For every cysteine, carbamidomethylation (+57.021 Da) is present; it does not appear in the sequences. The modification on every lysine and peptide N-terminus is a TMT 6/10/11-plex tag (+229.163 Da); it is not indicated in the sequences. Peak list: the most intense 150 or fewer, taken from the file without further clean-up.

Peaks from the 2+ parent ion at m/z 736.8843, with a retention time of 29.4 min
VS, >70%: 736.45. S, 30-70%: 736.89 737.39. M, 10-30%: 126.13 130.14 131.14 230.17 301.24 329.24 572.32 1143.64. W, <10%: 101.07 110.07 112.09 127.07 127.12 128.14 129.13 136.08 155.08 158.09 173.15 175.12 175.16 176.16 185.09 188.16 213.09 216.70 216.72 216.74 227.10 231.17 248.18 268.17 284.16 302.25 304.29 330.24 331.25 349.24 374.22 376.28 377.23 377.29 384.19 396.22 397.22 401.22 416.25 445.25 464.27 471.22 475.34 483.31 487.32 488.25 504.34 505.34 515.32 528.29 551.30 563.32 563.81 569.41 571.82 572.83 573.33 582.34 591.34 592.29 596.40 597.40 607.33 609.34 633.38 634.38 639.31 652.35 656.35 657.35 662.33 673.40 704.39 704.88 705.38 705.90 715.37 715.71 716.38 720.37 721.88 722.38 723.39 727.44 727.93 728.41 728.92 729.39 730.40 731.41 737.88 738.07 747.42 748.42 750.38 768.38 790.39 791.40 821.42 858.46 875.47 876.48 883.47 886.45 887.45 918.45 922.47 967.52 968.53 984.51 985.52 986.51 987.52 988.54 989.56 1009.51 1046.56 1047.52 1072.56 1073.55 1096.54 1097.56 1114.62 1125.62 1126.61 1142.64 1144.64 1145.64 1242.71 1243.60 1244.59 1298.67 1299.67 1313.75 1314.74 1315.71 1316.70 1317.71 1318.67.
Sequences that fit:
1) FSSTAYVSPER: very likely, 90%
Chemical formula: C63[13C]4H102N15[15N]O21 | Calculated mass: 1471.7510 Da | Error: +2.1 ppm | Intensity explained: 39% | Protein: Mixed lineage kinase domain-like protein (Mlkl, A6IZ87) | Position in protein: 358-368 | Protein's organism: Rattus norvegicus | Observed mass: 1471.754 Da | Order not shown by the fragments: P9-E10
Fragment annotation: 175.12 = y1; 401.22 = y3; 488.25 = y4; 750.38 = y6; 821.42 = y7; 922.47 = y8; 1009.51 = y9; 1096.54 = y10; 464.27 = b2; 551.30 = b3; 652.35 = b4; 723.39 = b5; 886.45 = b6; 985.52 = b7; 1072.56 = b8; 1298.67 = b10; 158.09 = y1-NH3; 384.19 = y3-NH3; 471.22 = y4-NH3; 705.38 = b5-H2O; 967.52 = b7-H2O; 349.24 = a1; 858.46 = a6; 736.89 = p^2+; 112.09 = immonium R-NH3; 136.08 = immonium Y; 230.17 = tag ion; 126.13 = reporter ion; 127.12 = reporter ion; 128.14 = reporter ion; 129.13 = reporter ion; 130.14 = reporter ion; 131.14 = reporter ion; 231.17 = tag ion M+1; 737.39 = p^2+ M+1; 887.45 = b6 M+1; 968.53 = b7-H2O M+1; 986.51 = b7 M+1; 987.52 = b7 M+2; 1073.55 = b8 M+1; 1097.56 = y10 M+1; 1299.67 = b10 M+1

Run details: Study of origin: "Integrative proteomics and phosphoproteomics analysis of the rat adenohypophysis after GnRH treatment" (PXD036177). The biological source of the sample is Rattus norvegicus. Experimental condition: material: adenohypophysis; multiplexed conditions: negative control and GnRH (gonadorelin) treated. The digest was prepared with trypsin. Recorded with HCD fragmentation (instrument: Q Exactive HF).